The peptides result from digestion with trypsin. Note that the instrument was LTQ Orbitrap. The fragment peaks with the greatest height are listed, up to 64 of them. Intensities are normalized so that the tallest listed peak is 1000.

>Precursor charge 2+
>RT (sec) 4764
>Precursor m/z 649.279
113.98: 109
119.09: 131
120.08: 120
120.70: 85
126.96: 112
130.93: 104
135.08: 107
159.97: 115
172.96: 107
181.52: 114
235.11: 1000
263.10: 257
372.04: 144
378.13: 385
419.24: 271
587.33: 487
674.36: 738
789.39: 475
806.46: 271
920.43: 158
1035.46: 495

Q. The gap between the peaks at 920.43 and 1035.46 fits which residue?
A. With a residue mass of 115.03, aspartate (D) matches the gap of 115.03.

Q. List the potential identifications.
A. DFDMDSPAPFR (prob. 0.99)

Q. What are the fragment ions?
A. 120.08 = imm F; 235.11 = a2; 263.10 = b2; 378.13 = b3; 419.24 = y3; 587.33 = y5; 674.36 = y6; 789.39 = y7; 920.43 = y8; 1035.46 = y9

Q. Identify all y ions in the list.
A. y3, y5, y6, y7, y8 and y9.

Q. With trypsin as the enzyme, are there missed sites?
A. Missed cleavages: none.

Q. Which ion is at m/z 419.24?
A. The ion at m/z 419.24 is y3, corresponding to the last 3 residues (PFR), charge 1+.